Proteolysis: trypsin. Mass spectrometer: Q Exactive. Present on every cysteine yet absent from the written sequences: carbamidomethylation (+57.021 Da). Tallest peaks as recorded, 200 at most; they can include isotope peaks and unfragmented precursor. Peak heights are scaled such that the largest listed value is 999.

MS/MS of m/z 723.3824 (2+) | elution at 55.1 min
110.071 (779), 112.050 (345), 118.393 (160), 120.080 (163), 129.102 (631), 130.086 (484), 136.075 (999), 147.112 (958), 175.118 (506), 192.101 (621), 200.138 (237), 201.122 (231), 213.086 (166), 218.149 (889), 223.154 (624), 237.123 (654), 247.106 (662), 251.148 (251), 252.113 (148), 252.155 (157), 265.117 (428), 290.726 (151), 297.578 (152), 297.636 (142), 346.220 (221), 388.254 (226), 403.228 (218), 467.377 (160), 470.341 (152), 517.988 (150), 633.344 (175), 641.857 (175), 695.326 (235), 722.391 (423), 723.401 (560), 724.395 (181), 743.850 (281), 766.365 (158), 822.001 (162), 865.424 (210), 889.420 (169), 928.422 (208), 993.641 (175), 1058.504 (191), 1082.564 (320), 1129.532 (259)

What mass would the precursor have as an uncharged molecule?
The calculation (m/z − 1.00728) × 2 returns 1444.750 Da.

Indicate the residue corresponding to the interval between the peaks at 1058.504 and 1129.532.
Gap 71.028: alanine (A), residue mass 71.037.

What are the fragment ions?
147.11 (y1) | 218.15 (y2) | 388.25 (y4) | 1082.56 (y10) | 641.86 (y12(2+)) | 265.12 (b2) | 1058.50 (b9) | 1129.53 (b10) | 129.10 (y1-H2O) | 130.09 (y1-NH3) | 200.14 (y2-H2O) | 201.12 (y2-NH3) | 633.34 (y12-NH3(2+)) | 247.11 (b2-H2O) | 237.12 (a2) | 110.07 (Imm-H) | 136.08 (Imm-Y)

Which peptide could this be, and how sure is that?
YTVDEHSLLAVAK
Confidence: near certain, 99%